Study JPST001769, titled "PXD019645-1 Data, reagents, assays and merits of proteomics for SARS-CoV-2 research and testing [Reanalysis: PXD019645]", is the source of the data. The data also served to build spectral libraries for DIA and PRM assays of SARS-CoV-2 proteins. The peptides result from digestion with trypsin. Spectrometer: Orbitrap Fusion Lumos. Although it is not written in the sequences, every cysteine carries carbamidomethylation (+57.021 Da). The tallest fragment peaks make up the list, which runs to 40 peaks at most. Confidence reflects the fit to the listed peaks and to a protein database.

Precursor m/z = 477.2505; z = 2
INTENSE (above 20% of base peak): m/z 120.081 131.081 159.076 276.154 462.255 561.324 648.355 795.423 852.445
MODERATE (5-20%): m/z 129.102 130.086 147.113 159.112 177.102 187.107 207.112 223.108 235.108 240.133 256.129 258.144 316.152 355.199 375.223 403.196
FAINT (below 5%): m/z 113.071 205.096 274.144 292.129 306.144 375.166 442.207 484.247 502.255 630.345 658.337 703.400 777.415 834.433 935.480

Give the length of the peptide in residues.
A total of 9 residues.

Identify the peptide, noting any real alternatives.
TGFSVSVEK (99%)

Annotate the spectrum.
mz,ion
147.11,y1
276.15,y2
375.22,y3
462.26,y4
561.32,y5
648.36,y6
795.42,y7
852.45,y8
159.08,b2
306.14,b3
129.10,y1-H2O
130.09,y1-NH3
258.14,y2-H2O
630.35,y6-H2O
777.42,y7-H2O
834.43,y8-H2O
375.17,b4-H2O
131.08,a2
159.11,internal SV-CO
177.10,internal GF-CO
187.11,internal SV
205.10,internal GF
207.11,internal FS-CO
235.11,internal FS
292.13,internal GFS
316.15,internal SVE
120.08,F immonium

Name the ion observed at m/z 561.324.
For m/z 561.324, the assignment is y5: the last 5 residues (VSVEK), charge 1+.

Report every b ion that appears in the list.
b2 and b3.

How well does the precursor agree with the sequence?
m/z (calc) = 477.2506; error = -0.1 ppm.